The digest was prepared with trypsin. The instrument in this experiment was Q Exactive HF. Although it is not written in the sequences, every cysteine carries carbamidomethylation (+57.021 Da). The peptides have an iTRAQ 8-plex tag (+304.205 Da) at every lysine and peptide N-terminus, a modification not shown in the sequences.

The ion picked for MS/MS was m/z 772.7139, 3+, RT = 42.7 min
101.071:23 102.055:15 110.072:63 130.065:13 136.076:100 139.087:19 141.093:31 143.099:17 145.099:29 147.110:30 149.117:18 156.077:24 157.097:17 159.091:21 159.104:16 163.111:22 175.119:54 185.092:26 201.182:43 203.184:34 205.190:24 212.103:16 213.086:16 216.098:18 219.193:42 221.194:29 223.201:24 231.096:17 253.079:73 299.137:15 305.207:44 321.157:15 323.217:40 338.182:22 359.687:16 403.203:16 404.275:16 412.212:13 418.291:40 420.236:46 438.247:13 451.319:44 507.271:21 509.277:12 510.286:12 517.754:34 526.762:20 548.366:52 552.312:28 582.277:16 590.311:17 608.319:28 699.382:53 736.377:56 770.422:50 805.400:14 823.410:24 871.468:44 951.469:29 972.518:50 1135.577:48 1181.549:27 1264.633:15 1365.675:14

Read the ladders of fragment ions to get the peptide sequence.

For precursor m/z 772.7139 and charge 3+: neutral mass 2315.120 Da.

Reading the y ions from the C-terminus, with water plus a proton (19.018) as the start:
y1 175.119: +156.101 = R
y2 338.182: +163.063 = Y
y4 552.312: +214.130 = a gap consistent with L/I + T
y5 699.382: +147.070 = F
y6 770.422: +71.040 = A
y7 871.468: +101.046 = T
y8 972.518: +101.050 = T
y9 1135.577: +163.059 = Y
y11 1365.675: +230.098 = a gap consistent with E + T, or M + V
MH+ minus the last y ion: 950.45 = a gap, not read here

Stepping through the b ions from the N-terminus, beginning from a proton (1.007):
b1 420.236: +419.229 = D with the terminal +304.21
b2 507.271: +87.035 = S
b3 608.319: +101.048 = T
b4 736.377: +128.058 = Q
b5 823.410: +87.033 = S
b6 951.469: +128.059 = Q
b8 1181.549: +230.080 = a gap consistent with E + T

Putting the steps together: DSTQSQ<gap 230.080>YTTAF<gap 214.130>YR. This is not a full sequence.

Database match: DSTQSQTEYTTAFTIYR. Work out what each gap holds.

230.080 = TE (calculated 230.090)
214.130 = TI (calculated 214.132)
The whole peptide comes to 2315.122 Da, against 2315.120 measured.

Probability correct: 0.99
Ion assignments: 101.07 (Q immonium) | 102.06 (E immonium) | 136.08 (Y immonium) | 175.12 (y1) | 213.09 (int TE-H2O) | 216.10 (int QS) | 231.10 (int TE) | 321.16 (y2-NH3) | 338.18 (y2) | 420.24 (b1) | 507.27 (b2) | 552.31 (y4) | 590.31 (b3-H2O) | 608.32 (b3) | 699.38 (y5) | 736.38 (b4) | 770.42 (y6) | 805.40 (b5-H2O) | 823.41 (b5) | 871.47 (y7) | 951.47 (b6) | 972.52 (y8) | 1135.58 (y9) | 1181.55 (b8) | 1365.68 (y11)